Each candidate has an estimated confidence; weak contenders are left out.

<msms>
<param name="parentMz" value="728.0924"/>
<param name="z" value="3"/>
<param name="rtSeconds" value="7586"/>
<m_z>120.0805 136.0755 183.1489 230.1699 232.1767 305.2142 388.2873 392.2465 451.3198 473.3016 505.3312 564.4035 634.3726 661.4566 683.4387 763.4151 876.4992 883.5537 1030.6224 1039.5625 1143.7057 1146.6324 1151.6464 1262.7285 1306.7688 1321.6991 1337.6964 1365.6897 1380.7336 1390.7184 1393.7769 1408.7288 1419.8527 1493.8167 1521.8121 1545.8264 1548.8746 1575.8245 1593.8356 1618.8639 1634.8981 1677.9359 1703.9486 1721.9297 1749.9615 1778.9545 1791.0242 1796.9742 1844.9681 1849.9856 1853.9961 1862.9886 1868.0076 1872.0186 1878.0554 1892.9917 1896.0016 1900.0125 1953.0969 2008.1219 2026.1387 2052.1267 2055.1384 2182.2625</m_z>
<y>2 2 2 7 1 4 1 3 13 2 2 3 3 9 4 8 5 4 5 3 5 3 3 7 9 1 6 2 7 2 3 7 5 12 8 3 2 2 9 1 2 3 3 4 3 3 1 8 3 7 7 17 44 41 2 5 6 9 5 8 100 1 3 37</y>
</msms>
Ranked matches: unknown
Neutral mass: 2181.255 Da

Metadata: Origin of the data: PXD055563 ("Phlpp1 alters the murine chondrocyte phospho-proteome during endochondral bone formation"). The sample derives from Mus musculus. Conditions of this sample: material: chondrocytes; extract: total protein (unenriched); fraction: 04. For digestion, trypsin was used. Spectrometer: Orbitrap Fusion Lumos.